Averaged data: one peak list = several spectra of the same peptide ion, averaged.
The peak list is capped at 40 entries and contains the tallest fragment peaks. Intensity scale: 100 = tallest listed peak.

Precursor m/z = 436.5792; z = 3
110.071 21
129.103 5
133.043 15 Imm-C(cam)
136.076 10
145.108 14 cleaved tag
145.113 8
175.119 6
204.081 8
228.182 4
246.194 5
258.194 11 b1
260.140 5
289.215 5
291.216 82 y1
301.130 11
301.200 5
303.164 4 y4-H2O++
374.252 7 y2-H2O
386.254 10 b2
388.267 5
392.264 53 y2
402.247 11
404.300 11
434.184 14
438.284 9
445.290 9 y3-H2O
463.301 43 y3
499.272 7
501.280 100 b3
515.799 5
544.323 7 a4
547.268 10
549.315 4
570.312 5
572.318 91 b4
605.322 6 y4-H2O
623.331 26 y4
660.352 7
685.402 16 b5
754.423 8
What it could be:
* (itraq4)-IQDALC(cam)ATK(itraq4) 99%
Modifications: an iTRAQ 4-plex tag on the N-terminus, carbamidomethylation on C6 and an iTRAQ 4-plex tag on K9 | Bonds covered: 8 of 8

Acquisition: organism=Plasmodium falciparum. For these spectra the fragmentation method was HCD.